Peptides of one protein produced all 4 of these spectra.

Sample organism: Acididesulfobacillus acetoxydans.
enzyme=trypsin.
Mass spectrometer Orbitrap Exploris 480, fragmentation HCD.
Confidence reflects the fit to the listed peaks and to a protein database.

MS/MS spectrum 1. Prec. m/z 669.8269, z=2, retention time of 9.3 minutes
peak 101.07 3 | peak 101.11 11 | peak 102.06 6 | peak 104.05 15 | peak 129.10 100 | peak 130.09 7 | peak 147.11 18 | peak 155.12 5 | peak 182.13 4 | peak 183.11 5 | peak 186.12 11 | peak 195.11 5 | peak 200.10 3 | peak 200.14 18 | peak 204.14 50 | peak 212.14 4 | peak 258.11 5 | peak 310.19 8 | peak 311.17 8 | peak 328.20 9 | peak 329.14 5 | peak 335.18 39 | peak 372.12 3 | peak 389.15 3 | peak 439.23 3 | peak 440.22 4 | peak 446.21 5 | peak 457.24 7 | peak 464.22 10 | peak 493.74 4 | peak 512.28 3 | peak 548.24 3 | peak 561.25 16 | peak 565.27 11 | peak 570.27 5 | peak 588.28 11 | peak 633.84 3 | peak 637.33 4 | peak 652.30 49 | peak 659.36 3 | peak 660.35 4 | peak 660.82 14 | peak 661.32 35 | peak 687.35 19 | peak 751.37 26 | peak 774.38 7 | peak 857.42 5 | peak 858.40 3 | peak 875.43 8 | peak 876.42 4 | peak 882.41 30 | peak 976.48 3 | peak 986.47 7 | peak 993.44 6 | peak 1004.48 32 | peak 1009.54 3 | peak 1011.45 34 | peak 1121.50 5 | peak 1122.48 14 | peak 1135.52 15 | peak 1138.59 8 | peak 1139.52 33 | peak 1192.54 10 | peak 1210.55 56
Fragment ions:
* 147.11 = y1 +K
* 204.14 = y2 +G
* 335.18 = y3 +M
* 464.22 = y4 +E
* 565.27 = y5 +T
* 652.30 = y6 +S
* 751.37 = y7 +V
* 882.41 = y8 +M
* 1011.45 = y9 +E
* 1139.52 = y10 +Q
* 1210.55 = y11 +A
* 200.14 = b2 +KA
* 328.20 = b3 +Q
* 457.24 = b4 +E
* 588.28 = b5 +M
* 687.35 = b6 +V
* 774.38 = b7 +S
* 875.43 = b8 +T
* 1004.48 = b9 +E
* 1135.52 = b10 +M
* 1192.54 = b11 +G
* 129.10 = y1-H2O
* 130.09 = y1-NH3
* 186.12 = y2-H2O
* 446.21 = y4-H2O
* 548.24 = y5-NH3
* 993.44 = y9-H2O
* 1121.50 = y10-H2O
* 1122.48 = y10-NH3
* 561.25 = y10-H2O²⁺
* 182.13 = b2-H2O
* 183.11 = b2-NH3
* 310.19 = b3-H2O
* 311.17 = b3-NH3
* 439.23 = b4-H2O
* 440.22 = b4-NH3
* 570.27 = b5-H2O
* 857.42 = b8-H2O
* 986.47 = b9-H2O
* 493.74 = b9-H2O²⁺
* 101.11 = a1
* 659.36 = a6
* 976.48 = a9
* 660.82 = precursor-H2O²⁺
* 661.32 = precursor-NH3²⁺
* 200.10 = int(AQ)
* 258.11 = int(QE)
* 329.14 = int(AQE)
* 389.15 = int(QEM)
* 101.07 = Imm-Q
* 102.06 = Imm-E
* 104.05 = Imm-M
Plausible peptides: {"KAQEMVSTEMGK": 0.99}

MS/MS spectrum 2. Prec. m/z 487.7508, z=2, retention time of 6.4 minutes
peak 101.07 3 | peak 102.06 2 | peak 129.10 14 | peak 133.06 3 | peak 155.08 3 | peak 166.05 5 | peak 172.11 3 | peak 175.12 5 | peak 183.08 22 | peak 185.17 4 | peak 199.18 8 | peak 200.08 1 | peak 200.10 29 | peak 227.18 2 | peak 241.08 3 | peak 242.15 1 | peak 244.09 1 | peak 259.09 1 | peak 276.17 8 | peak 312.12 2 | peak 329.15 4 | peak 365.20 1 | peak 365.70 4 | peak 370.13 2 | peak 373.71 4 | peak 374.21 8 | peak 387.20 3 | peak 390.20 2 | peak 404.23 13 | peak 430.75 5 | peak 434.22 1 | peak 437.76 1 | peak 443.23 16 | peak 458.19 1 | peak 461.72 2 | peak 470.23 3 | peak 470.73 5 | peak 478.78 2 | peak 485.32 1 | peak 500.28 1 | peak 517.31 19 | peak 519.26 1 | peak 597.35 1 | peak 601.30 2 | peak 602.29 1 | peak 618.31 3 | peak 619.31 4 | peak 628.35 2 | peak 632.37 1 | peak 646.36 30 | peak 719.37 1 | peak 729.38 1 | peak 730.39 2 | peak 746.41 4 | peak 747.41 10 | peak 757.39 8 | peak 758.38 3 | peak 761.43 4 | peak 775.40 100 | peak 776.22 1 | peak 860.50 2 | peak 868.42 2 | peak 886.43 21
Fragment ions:
* 175.12 = y1 +R
* 276.17 = y2 +T
* 404.23 = y3 +Q
* 517.31 = y4 +L
* 646.36 = y5 +E
* 775.40 = y6 +E
* 200.10 = b2 +AQ
* 329.15 = b3 +E
* 458.19 = b4 +E
* 387.20 = y3-NH3
* 500.28 = y4-NH3
* 628.35 = y5-H2O
* 757.39 = y6-H2O
* 886.43 = y7-NH3
* 443.23 = y7-H2O²⁺
* 183.08 = b2-NH3
* 312.12 = b3-NH3
* 172.11 = a2
* 241.08 = int(EE-H2O)
* 242.15 = int(LQ)
* 259.09 = int(EE)
* 101.07 = Imm-Q
* 102.06 = Imm-E
Plausible peptides: {"AQEELQTR": 0.99}

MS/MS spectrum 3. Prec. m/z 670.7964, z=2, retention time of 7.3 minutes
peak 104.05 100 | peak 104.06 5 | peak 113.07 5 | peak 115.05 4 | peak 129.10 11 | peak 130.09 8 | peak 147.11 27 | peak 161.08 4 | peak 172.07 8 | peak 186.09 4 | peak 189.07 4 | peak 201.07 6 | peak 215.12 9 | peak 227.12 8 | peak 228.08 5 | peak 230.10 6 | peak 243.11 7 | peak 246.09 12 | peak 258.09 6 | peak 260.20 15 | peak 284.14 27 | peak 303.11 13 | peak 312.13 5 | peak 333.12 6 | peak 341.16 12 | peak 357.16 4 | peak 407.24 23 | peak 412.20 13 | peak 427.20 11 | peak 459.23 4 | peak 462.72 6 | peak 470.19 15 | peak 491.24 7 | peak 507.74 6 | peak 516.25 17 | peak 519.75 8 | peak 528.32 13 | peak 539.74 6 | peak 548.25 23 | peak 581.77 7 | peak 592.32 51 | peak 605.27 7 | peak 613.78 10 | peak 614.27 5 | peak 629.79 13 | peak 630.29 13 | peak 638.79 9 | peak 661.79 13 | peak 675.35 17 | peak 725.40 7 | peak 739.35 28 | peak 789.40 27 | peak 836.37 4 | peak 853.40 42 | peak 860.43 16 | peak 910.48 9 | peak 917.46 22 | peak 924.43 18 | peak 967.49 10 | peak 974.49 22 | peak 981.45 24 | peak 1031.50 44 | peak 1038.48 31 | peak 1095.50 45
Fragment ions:
* 147.11 = y1 +K
* 260.20 = y2 +L
* 407.24 = y3 +M(ox)
* 592.32 = y5 +GQ
* 739.35 = y6 +M(ox)
* 853.40 = y7 +N
* 427.20 = y7²⁺
* 924.43 = y8 +A
* 462.72 = y8²⁺
* 981.45 = y9 +G
* 491.24 = y9²⁺
* 1038.48 = y10 +G
* 519.75 = y10²⁺
* 1095.50 = y11 +G
* 548.25 = y11²⁺
* 613.78 = y12²⁺ +M
* 115.05 = b2 +GG
* 246.09 = b3 +M
* 303.11 = b4 +G
* 129.10 = y1-H2O
* 130.09 = y1-NH3
* 528.32 = y5-CH4SO
* 675.35 = y6-CH4SO
* 789.40 = y7-CH4SO
* 836.37 = y7-NH3
* 860.43 = y8-CH4SO
* 459.23 = y9-CH4SO²⁺
* 974.49 = y10-CH4SO
* 1031.50 = y11-CH4SO
* 516.25 = y11-CH4SO²⁺
* 539.74 = y11-NH3²⁺
* 581.77 = y12-CH4SO²⁺
* 605.27 = y12-NH3²⁺
* 228.08 = b3-H2O
* 470.19 = b7-H2O
* 638.79 = precursor-CH4SO²⁺
* 661.79 = precursor-H2O²⁺
* 161.08 = int(GM-CO)
* 172.07 = int(GGG)
* 186.09 = int(AN)
* 189.07 = int(GM)
* 243.11 = int(GAN)
* 333.12 = int(ANM(ox))
* 104.05 = Imm-M
Plausible peptides: {"GGMGGGANM(ox)GQM(ox)LK": 0.99}

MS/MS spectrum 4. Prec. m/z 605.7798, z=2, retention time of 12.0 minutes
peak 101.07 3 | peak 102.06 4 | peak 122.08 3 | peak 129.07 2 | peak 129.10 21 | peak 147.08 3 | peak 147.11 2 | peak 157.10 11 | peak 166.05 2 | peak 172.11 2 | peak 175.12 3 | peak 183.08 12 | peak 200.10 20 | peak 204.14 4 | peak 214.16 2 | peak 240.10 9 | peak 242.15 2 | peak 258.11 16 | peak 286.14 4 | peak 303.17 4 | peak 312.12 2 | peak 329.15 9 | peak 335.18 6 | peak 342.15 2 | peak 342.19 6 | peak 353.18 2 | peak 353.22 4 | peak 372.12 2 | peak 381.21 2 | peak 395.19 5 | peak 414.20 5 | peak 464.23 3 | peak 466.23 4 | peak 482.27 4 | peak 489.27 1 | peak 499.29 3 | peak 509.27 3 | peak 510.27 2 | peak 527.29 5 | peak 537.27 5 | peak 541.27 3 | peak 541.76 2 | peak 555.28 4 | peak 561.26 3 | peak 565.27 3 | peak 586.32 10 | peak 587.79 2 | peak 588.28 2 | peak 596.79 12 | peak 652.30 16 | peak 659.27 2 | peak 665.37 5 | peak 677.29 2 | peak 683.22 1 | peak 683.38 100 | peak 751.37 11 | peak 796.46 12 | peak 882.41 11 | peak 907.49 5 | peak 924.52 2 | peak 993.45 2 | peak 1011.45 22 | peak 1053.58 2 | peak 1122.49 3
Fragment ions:
* 147.11 = y1 +K
* 204.14 = y2 +G
* 335.18 = y3 +M
* 464.23 = y4 +E
* 565.27 = y5 +T
* 652.30 = y6 +S
* 751.37 = y7 +V
* 882.41 = y8 +M
* 1011.45 = y9 +E
* 200.10 = b2 +AQ
* 329.15 = b3 +E
* 129.10 = y1-H2O
* 993.45 = y9-H2O
* 1122.49 = y10-NH3
* 561.26 = y10-H2O²⁺
* 183.08 = b2-NH3
* 312.12 = b3-NH3
* 172.11 = a2
* 101.07 = Imm-Q
* 102.06 = Imm-E
Plausible peptides: {"AQEMVSTEMGK": 0.99}
Probably mixed in: GVEQLPPAEAAK, charge 2, m/z 605.33; its peaks: b2 157.10, b3 286.14, b4 414.20, b5 527.29, y6 586.32, y7 683.38, y8 796.46, y9 924.52

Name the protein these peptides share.
Nucleoid-associated protein DEACI_0491 (DEACI_0491, A0A8S0XUY3).

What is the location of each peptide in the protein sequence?
GGMGGGANMGQMLK (5-18), AQEELQTR (30-37), KAQEMVSTEMGK (90-101), AQEMVSTEMGK (91-101).

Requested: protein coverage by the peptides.
The covered part amounts to 34 of 112 residues (30%).